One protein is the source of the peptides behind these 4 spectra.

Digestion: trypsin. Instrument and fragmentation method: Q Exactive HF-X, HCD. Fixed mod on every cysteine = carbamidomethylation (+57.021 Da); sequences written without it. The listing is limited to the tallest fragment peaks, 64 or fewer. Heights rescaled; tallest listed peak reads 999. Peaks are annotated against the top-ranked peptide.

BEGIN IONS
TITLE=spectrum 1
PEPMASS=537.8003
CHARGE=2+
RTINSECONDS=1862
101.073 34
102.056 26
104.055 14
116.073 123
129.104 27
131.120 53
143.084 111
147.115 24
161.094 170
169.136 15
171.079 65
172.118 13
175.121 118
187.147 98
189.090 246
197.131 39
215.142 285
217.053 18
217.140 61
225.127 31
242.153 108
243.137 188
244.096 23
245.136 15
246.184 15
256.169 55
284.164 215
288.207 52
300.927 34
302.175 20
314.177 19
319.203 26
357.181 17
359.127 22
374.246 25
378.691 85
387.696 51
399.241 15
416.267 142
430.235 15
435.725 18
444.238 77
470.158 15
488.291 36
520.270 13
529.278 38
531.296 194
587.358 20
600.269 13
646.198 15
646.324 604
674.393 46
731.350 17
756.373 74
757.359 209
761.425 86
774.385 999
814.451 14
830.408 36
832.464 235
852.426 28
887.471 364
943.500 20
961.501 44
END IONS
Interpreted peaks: {"a2": 215.142, "y9": 832.464, "b2": 243.137, "y8": 761.425, "y7": 674.393, "y10": 961.501, "y5": 488.291, "b2-H2O": 225.127, "y1-H2O": 129.104, "E immonium": 102.056, "y4": 374.246, "y1": 147.115, "y6": 587.358, "y10-H2O": 943.500, "b3": 314.177, "y2": 246.184, "y9-H2O": 814.451}
Match: LEASSVNGAVK
Posterior probability: 0.99
Runners-up: none
Looks chimeric with: STIQDDQIR (2+), giving y1 175.121, b2 189.090, y2 288.207, b3 302.175, y3 416.267, b4 430.235, y4 531.296, y5 646.324, y6 774.385, y7 887.471

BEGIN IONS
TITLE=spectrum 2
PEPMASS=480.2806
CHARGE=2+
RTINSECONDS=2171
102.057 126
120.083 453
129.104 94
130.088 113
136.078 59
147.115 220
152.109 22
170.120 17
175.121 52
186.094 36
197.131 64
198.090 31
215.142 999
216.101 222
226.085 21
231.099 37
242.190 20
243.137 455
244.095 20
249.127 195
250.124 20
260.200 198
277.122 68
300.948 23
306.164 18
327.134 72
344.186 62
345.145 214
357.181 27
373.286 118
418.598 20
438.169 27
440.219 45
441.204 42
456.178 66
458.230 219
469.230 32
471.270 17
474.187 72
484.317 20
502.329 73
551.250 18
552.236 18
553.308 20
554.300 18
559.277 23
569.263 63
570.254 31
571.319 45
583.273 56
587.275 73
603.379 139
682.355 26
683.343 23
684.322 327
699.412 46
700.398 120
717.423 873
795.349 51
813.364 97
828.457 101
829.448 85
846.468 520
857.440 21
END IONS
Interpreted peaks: {"a2": 215.142, "y6": 717.423, "y7": 846.468, "b2": 243.137, "int NT": 216.101, "y1": 147.115, "b4": 458.230, "int ENT": 345.145, "y2": 260.200, "y5": 603.379, "E immonium": 102.057, "y6-NH3": 700.398, "y3": 373.286, "y1-NH3": 130.088, "y7-H2O": 828.457, "y1-H2O": 129.104, "y7-NH3": 829.448, "b5": 587.275, "y4": 502.329, "int ENT-H2O": 327.134, "int ENTE": 474.187, "b5-H2O": 569.263, "int TEI": 344.186, "y6-H2O": 699.412, "b4-H2O": 440.219, "b4-NH3": 441.204, "int TE": 231.099, "int NT-H2O": 198.090, "b5-NH3": 570.254, "b3": 357.181, "b6-H2O": 682.355, "a5": 559.277, "int EN-H2O": 226.085, "y2-H2O": 242.190, "y4-H2O": 484.317, "int EN": 244.095, "precursor-H2O++": 471.270}
Match: LENTEIIK
Posterior probability: 0.99
Runners-up: none
Looks chimeric with: FETNYMR (2+), giving y1 175.121, b2 277.122, y2 306.164, y3 469.230, y4 583.273, y5 684.322, y6 813.364

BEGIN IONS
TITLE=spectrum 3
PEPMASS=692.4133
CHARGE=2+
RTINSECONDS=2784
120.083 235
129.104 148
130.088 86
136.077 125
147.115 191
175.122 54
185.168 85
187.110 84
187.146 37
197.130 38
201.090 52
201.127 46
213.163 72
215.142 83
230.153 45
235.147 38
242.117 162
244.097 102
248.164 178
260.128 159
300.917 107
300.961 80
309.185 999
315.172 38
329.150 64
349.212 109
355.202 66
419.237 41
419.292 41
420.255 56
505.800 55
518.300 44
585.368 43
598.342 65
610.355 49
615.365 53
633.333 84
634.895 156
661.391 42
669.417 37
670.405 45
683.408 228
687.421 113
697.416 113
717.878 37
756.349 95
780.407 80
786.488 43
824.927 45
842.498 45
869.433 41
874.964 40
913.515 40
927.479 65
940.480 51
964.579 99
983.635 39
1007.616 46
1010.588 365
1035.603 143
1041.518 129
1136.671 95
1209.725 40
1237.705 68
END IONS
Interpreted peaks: {"precursor-H2O++": 683.408, "y1": 147.115, "y2": 248.164, "y12++": 634.895, "y1-H2O": 129.104, "b10": 1035.603, "y3": 349.212, "y1-NH3": 130.088, "a2": 187.110, "b12": 1237.705, "b5": 598.342, "b3": 329.150, "y4": 420.255, "b12-H2O++": 610.355, "a10": 1007.616, "y2-H2O": 230.153, "y8": 786.488}
Match: DVNIRVPGLATTK
Posterior probability: 0.99
Runners-up: none

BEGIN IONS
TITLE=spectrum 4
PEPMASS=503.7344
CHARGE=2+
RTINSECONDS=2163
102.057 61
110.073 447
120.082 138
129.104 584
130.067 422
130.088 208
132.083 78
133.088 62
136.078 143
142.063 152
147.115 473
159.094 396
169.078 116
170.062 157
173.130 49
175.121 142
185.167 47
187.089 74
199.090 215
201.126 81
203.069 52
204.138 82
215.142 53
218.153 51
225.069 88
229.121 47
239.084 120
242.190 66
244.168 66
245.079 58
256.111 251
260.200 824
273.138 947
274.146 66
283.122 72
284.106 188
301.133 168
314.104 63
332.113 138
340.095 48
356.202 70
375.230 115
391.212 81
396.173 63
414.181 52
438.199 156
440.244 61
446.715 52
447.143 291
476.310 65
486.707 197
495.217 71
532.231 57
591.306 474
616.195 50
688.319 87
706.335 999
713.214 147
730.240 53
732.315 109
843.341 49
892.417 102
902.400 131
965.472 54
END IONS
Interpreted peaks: {"y6": 706.335, "a2": 273.138, "y2": 260.200, "y1-H2O": 129.104, "y5": 591.306, "y1": 147.115, "W immonium": 159.094, "int DSED": 447.143, "y1-NH3": 130.088, "b2-NH3": 284.106, "b2": 301.133, "y7-NH3++": 438.199, "int DSE": 332.113, "y3": 375.230, "y7": 892.417, "y6-H2O": 688.319, "int DI-CO": 201.126, "b2-H2O": 283.122, "precursor-NH3++": 495.217, "y2-H2O": 242.190, "int DSE-H2O": 314.104, "E immonium": 102.057, "int ED": 245.079, "b6-NH3": 730.240, "y7++": 446.715, "int DS": 203.069, "int DI": 229.121}
Match: NWDSEDIK
Posterior probability: 0.99
Runners-up: none

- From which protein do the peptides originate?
  Daptomycin-sensing surface protein LiaX (liaX, A0AAW9JQL8, Carnobacterium maltaromaticum).

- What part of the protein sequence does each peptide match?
  DVNIRVPGLATTK (248-260), NWDSEDIK (288-295), LEASSVNGAVK (449-459), LENTEIIK (483-490).

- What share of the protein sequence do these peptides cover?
  Of 528 residues, they cover 40 (8%).